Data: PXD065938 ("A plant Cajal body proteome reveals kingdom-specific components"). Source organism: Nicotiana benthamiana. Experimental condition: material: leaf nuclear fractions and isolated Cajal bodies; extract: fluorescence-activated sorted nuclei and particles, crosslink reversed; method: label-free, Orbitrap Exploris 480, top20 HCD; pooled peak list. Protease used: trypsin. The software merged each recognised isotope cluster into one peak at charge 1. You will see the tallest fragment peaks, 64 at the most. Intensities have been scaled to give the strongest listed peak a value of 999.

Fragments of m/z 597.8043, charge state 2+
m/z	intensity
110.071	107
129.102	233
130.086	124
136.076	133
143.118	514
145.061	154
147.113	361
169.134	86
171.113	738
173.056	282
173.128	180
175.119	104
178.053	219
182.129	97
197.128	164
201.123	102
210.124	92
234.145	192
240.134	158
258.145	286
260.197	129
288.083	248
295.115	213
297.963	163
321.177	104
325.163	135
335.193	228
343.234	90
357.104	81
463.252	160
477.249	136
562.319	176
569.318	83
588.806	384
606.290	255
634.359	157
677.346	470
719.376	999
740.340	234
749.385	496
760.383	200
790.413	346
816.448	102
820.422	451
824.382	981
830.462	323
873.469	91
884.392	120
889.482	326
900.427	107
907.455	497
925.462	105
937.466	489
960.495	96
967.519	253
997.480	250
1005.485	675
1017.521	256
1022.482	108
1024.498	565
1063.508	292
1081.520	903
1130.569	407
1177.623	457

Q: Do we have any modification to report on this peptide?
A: Affirmative: oxidation on M5.

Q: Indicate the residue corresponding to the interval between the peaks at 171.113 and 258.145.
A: The gap equals 87.032 and corresponds to serine (S), which has a residue mass of 87.032.

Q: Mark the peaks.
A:
y1: 147.113
y2: 234.145
y3: 335.193
y4: 463.252
y5: 562.319
y6: 677.346
y7: 824.382
y8: 937.466
y9: 1024.498
y10: 1081.520
b2: 171.113
b3: 258.145
y1-H2O: 129.102
y1-NH3: 130.086
y7-CH4SO: 760.383
y8-CH4SO: 873.469
y9-CH4SO: 960.495
y10-CH4SO: 1017.521
y10-H2O: 1063.508
b3-H2O: 240.134
a2: 143.118

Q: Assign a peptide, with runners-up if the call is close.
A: IGSLM(+15.99)DVQTSK, 0.99